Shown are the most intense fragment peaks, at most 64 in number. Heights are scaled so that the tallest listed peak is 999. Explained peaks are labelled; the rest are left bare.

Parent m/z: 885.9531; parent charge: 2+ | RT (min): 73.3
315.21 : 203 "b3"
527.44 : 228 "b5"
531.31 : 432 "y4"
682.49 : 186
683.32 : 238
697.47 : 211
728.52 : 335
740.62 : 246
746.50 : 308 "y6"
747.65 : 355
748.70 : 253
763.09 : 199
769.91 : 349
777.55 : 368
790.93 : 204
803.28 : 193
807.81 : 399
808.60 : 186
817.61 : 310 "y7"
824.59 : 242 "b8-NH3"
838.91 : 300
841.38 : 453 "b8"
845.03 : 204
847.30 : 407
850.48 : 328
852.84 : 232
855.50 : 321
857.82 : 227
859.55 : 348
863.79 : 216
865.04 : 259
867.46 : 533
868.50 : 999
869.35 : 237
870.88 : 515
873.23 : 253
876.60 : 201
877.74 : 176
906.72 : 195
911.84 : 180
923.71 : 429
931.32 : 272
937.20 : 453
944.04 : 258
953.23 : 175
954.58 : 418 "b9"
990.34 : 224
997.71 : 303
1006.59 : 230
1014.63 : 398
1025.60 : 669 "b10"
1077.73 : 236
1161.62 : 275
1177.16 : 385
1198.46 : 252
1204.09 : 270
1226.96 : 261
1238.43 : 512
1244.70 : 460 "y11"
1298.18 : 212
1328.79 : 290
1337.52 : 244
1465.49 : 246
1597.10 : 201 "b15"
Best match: DAQLVAENIASQLENR, 90%
PTMs: none | Theoretical neutral mass: 1769.8908 Da | Cleavages seen: 7 of 15 | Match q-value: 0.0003 | Protein match: Small ribosomal subunit protein uS3 (rpsC, A0A1M5ZS69) | Species: Butyrivibrio fibrisolvens | Observed mass: 1769.892 Da

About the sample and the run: Seven gut bacterial species were grown in YCFA medium with wheat straw fiber or fructose as single cultures, pairwise cultures and four-member consortia to test how community partners reshape each species' proteome. Cell pellets and culture supernatants were profiled by GeLC-MS/MS or fractionated shotgun proteomics. Proteolysis was carried out with trypsin. Frag. method: CID. Low-resolution MS/MS; allow 0.5 m/z on fragment masses.